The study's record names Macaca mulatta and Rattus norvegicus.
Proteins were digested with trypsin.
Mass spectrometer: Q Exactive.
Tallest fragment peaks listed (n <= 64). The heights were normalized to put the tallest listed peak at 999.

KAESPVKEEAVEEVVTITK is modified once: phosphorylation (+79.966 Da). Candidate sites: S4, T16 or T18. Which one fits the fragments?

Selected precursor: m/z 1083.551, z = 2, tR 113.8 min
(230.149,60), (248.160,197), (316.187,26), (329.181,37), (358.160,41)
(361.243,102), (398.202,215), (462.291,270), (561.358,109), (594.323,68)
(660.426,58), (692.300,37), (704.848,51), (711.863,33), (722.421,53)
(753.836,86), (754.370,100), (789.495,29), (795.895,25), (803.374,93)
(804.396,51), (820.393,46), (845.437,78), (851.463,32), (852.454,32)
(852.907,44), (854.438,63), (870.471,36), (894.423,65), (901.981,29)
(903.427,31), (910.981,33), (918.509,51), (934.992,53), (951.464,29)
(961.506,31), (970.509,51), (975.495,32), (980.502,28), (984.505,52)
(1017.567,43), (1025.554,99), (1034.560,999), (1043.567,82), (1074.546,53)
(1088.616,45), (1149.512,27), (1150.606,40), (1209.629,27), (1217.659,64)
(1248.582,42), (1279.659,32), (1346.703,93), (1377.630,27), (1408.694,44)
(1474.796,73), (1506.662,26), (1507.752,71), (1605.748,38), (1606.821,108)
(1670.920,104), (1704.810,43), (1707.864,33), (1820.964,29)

The modification must be on S4, not on T16, to fit y_4 at 462.291, y_5 at 561.358 and y_15 at 1670.920. The ion evidence from y_2 at 248.160, y_4 at 462.291 and y_5 at 561.358 matches a modified S4 and not a modification on T18. The peptide is KAES[+79.9663]PVKEEAVEEVVTITK; the site is S4.

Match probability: 99%
Peak assignments:
* 230.15 = y_2-H2O
* 248.16 = y_2
* 316.19 = internal-TIT
* 329.18 = b_3
* 358.16 = internal-VEE
* 361.24 = y_3
* 398.20 = b_4-H3PO4
* 462.29 = y_4
* 561.36 = y_5
* 594.32 = b_6-H3PO4
* 660.43 = y_6
* 692.30 = b_6
* 704.85 = b_13-H3PO4²⁺
* 722.42 = b_7-H3PO4
* 753.84 = b_13²⁺
* 803.37 = b_14²⁺
* 820.39 = b_7
* 851.46 = b_8-H3PO4
* 852.91 = b_15²⁺
* 854.44 = b_16-H3PO4²⁺
* 870.47 = y_16-H3PO4²⁺
* 894.42 = b_16-H2O²⁺
* 903.43 = b_16²⁺
* 910.98 = b_17-H3PO4²⁺
* 918.51 = y_8
* 934.99 = y_17-H3PO4²⁺
* 951.46 = b_17-NH3²⁺
* 961.51 = b_18-H3PO4²⁺
* 970.51 = y_18-H3PO4²⁺
* 980.50 = b_9-H3PO4
* 1034.56 = prec-H3PO4²⁺
* 1074.55 = prec-H2O²⁺
* 1088.62 = y_10
* 1149.51 = b_10
* 1150.61 = b_11-H3PO4
* 1217.66 = y_11
* 1248.58 = b_11
* 1279.66 = b_12-H3PO4
* 1346.70 = y_12
* 1377.63 = b_12
* 1408.69 = b_13-H3PO4
* 1474.80 = y_13
* 1506.66 = b_13
* 1507.75 = b_14-H3PO4
* 1605.75 = b_14
* 1606.82 = b_15-H3PO4
* 1670.92 = y_15
* 1704.81 = b_15
* 1707.86 = b_16-H3PO4
* 1820.96 = b_17-H3PO4